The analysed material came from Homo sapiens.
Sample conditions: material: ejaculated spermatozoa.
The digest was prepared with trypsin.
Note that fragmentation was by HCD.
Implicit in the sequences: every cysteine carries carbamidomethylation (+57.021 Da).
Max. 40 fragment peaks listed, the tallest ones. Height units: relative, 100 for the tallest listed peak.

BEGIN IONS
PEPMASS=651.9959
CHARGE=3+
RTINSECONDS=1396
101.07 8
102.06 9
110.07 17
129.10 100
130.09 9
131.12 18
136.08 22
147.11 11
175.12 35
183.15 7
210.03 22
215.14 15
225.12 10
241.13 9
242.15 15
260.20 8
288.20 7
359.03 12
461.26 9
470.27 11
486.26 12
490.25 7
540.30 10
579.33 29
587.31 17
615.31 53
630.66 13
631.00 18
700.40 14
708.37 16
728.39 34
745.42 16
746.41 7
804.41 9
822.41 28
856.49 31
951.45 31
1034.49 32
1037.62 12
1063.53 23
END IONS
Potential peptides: {"TRVEELKM[Oxidation]ENEYQLR": "very strong, 99%"}
PTMs: oxidation on M8; Monoisotopic mass: 1952.9626 Da; Bond coverage: 10 of 14; Protein: Cilia- and flagella-associated protein 57 (CFAP57, Q96MR6); Location: 706-720; Neutral mass: 1952.966 Da; Stretches of unproven order: T1-E4, Y12-Q13
Explained peaks:
mz,ion
175.12,y1
288.20,y2
579.33,y4
708.37,y5
822.41,y6
951.45,y7
486.26,b4
615.31,b5
728.39,b6
856.49,b7
804.41,y6-H2O
1034.49,y8-CH4SO
241.13,b2-NH3
587.31,a5
700.40,a6
630.66,parent-CH4SO^3
242.15,internal QL
101.07,imm(Q)
102.06,imm(E)
136.08,imm(Y)
631.00,parent-CH4SO^3 13C